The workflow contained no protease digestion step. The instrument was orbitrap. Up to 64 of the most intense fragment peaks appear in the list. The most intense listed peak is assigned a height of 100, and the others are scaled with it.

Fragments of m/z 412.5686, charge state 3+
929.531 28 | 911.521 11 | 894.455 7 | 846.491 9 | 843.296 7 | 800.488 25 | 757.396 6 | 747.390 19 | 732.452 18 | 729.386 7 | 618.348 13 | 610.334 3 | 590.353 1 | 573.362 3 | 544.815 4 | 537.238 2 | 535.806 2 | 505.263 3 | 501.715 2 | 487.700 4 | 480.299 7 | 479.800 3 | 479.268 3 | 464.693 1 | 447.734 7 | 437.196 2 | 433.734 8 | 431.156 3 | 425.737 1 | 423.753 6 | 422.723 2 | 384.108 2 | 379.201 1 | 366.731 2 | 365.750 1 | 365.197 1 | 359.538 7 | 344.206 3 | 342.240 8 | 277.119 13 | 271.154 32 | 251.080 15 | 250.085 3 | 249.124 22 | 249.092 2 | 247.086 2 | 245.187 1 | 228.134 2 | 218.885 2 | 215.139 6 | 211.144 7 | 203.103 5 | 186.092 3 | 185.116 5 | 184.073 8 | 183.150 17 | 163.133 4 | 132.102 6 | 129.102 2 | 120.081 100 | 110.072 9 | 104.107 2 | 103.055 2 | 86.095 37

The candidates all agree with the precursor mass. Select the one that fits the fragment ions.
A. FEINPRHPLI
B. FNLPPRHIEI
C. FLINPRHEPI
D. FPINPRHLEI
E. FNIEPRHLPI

A, i.e. FEINPRHPLI.

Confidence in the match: 0.99
Matched peaks: imm. L/I (86.095), imm. H (110.072), imm. F (120.081), y1 (132.102), internal PL-CO (183.150), internal PL (211.144), internal IN (228.134), y2 (245.187), a2 (249.124), b2 (277.119), y3 (342.240), y6++ (366.731), b6++ (379.201), y7++ (423.753), b7++ (447.734), y8++ (480.299), internal NPRH (505.263), y9-H2O++ (535.806), y9++ (544.815), precursor++ (618.348), y6 (732.452), b6 (757.396), y7 (846.491), b7 (894.455)